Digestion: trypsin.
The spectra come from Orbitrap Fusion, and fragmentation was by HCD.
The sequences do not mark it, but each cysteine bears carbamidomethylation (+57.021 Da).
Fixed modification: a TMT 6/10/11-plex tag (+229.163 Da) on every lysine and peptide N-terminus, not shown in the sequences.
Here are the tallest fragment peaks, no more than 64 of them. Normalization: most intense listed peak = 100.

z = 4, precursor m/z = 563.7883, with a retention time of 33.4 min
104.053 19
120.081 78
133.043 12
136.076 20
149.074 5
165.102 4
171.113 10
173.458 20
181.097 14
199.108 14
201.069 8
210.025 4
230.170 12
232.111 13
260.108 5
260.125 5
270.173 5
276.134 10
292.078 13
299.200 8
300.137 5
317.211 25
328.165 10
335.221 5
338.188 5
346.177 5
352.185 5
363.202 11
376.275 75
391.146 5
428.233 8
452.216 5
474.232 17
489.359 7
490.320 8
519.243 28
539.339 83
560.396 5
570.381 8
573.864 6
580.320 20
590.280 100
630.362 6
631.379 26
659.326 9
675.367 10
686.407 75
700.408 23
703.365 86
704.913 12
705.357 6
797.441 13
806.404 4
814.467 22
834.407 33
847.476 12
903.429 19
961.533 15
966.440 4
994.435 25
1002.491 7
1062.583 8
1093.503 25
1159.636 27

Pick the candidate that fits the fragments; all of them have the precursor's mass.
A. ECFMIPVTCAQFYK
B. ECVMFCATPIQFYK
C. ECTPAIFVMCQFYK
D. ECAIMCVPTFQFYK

D: ECAIMCVPTFQFYK.

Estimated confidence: secure, 99%
Marked peaks: [(590.280, "b3"), (703.365, "b4"), (539.339, "y2"), (120.081, "imm F"), (686.407, "y3"), (376.275, "y1"), (834.407, "b5"), (519.243, "b2"), (1159.636, "y7"), (994.435, "b6"), (1093.503, "b7"), (814.467, "y4"), (136.076, "imm Y"), (580.320, "y7^2"), (104.053, "imm M"), (474.232, "PTFQ internal"), (961.533, "y5"), (199.108, "PT internal"), (181.097, "PT-H2O internal"), (797.441, "y4-NH3"), (292.078, "MC internal"), (232.111, "CV-CO internal"), (133.043, "imm C(cam)"), (230.170, "cleaved tag"), (328.165, "PTF-H2O internal"), (675.367, "a4"), (171.113, "PT-CO internal"), (276.134, "FQ internal"), (1062.583, "y6"), (391.146, "MCV internal"), (260.108, "CV internal"), (346.177, "PTF internal"), (270.173, "y2^2"), (966.440, "a6")]